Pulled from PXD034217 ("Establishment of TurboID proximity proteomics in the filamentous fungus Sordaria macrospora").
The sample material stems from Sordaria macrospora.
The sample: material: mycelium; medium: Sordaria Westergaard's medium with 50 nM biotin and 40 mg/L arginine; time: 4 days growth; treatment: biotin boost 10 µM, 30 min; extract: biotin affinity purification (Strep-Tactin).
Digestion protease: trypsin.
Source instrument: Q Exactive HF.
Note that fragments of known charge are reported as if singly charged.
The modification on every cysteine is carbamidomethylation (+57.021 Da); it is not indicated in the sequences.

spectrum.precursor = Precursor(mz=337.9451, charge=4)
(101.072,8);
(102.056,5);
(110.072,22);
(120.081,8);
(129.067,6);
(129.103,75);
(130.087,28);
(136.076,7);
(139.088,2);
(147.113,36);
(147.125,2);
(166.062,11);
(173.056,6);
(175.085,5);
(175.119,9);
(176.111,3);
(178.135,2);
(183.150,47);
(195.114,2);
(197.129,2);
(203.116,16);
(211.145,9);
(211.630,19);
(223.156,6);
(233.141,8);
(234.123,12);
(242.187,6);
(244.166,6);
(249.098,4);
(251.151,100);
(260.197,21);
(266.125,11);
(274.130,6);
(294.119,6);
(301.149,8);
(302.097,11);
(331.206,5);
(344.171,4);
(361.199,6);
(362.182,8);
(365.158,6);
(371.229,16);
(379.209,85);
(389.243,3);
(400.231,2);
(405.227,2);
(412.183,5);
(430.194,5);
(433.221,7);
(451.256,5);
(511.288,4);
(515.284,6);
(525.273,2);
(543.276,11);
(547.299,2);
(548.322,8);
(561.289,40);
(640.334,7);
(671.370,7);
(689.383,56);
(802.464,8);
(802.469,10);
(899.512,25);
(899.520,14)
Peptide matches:
  LHQAPIKGDEIK - 99%
Modifications: none; Elemental formula: C60H101N17O18; Precursor error: +0.2 ppm; Matched intensity: 77%; Backbone bonds with an ion: 9 of 11; From protein: Methyltransferase (SMACR_01942, A0A8S8ZGM6)
Peak identities: 147.113 [y1+] | 260.197 [y2+] | 389.243 [y3+] | 561.289 [y5+] | 689.383 [y6+] | 802.469 [y7+] | 899.520 [y8+] | 251.151 [b2+] | 379.209 [b3+] | 547.299 [b5+] | 129.103 [y1-H2O+] | 130.087 [y1-NH3+] | 242.187 [y2-H2O+] | 371.229 [y3-H2O+] | 543.276 [y5-H2O+] | 671.370 [y6-H2O+] | 233.141 [b2-H2O+] | 361.199 [b3-H2O+] | 362.182 [b3-NH3+] | 433.221 [b4-NH3+] | 223.156 [a2+] | 173.056 [internal GD] | 183.150 [internal PI-CO] | 211.145 [internal PI] | 266.125 [internal HQ] | 301.149 [internal KGD] | 302.097 [internal GDE] | 430.194 [internal KGDE] | 511.288 [internal PIKGD] | 640.334 [internal PIKGDE] | 101.072 [imm(Q)] | 102.056 [imm(E)] | 110.072 [imm(H)]